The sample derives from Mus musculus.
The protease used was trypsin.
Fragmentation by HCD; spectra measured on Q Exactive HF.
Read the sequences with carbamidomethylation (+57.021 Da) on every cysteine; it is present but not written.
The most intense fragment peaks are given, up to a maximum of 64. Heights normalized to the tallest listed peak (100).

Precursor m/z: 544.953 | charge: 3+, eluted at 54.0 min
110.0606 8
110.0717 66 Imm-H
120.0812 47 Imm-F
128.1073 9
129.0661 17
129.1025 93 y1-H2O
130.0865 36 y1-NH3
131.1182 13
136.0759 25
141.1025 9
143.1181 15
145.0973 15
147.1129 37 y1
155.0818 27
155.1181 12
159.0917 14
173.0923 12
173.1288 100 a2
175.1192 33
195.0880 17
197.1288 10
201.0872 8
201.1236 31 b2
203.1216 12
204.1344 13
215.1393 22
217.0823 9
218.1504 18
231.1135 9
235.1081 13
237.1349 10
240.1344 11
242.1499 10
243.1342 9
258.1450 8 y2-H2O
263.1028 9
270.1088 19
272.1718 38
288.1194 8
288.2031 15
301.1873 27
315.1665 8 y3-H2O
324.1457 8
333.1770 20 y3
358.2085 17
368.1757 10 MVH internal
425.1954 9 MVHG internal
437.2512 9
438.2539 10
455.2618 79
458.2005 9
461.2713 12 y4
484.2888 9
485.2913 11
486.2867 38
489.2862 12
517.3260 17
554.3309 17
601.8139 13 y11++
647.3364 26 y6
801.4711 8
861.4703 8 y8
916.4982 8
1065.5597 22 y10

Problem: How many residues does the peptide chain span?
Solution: A total of 15 residues.

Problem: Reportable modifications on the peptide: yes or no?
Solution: No, none.

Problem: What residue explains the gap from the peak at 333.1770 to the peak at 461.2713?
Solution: Difference 128.0943, in line with lysine (K) (residue mass 128.0950).

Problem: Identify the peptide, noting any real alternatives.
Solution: TVMVHGFTLGEKGEK
P(correct): 99%
Lower-ranked matches: n/a
Probably co-isolated: ATDFVVPGPGK (2+), giving b2 173.0923, y2 204.1344, b3 288.1194, y3 301.1873, y4 358.2085, y5 455.2618, y6 554.3309